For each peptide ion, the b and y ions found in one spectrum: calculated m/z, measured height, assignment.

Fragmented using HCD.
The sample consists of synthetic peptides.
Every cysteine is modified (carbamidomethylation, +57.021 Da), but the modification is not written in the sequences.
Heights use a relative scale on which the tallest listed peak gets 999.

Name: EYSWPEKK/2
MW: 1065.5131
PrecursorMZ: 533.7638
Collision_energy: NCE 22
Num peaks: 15
147.113 100 y1
275.208 400 y2
293.113 250 b2
344.195 20 y5²⁺
380.145 100 b3
387.711 150 y6²⁺
404.250 30 y3
469.243 220 y7²⁺
501.303 999 y4
566.225 60 b4
687.382 200 y5
774.414 669 y6
792.320 110 b6
920.415 40 b7
937.478 30 y7

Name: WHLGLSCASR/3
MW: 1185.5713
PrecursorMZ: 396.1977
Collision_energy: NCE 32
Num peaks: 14
175.119 340 y1
247.113 110 y4²⁺
262.151 420 y2
290.629 30 y5²⁺
324.146 490 b2
333.188 999 y3
437.230 170 b3
493.219 579 y4
494.251 230 b4
580.251 260 y5
607.335 150 b5
693.335 10 y6
694.367 30 b6
750.356 30 y7

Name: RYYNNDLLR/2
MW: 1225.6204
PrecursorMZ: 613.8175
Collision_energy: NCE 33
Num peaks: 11
175.119 899 y1
288.203 50 y2
401.287 749 y3
413.678 50 b6²⁺
597.278 50 b4
744.400 100 y6
826.348 999 b6
907.463 250 y7
939.432 300 b7
1052.516 200 b8
1070.526 250 y8

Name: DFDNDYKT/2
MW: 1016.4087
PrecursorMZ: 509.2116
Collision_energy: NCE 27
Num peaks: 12
120.066 220 y1
248.160 260 y2
263.103 380 b2
378.130 110 b3
411.224 190 y3
451.698 70 y7²⁺
526.251 80 y4
607.199 90 b5
640.294 250 y5
755.321 999 y6
770.263 30 b6
902.389 20 y7

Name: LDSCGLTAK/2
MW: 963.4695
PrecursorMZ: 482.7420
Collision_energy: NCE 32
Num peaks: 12
147.113 110 y1
218.150 120 y2
229.118 410 b2
316.150 30 b3
319.198 300 y3
368.687 40 y7²⁺
432.282 40 y4
489.303 350 y5
533.202 30 b5
649.334 200 y6
736.366 999 y7
851.393 879 y8

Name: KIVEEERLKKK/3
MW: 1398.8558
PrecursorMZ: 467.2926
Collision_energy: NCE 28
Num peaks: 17
147.113 120 y1
242.186 50 b2
275.208 50 y2
336.748 20 y5²⁺
401.269 160 y6²⁺
465.790 30 y7²⁺
530.311 90 y8²⁺
563.335 150 b9²⁺
579.846 919 y9²⁺
599.340 40 b5
627.382 260 b10²⁺
636.388 999 y10²⁺
884.484 60 b7
930.573 20 y7
997.568 40 b8
1059.616 30 y8
1125.663 60 b9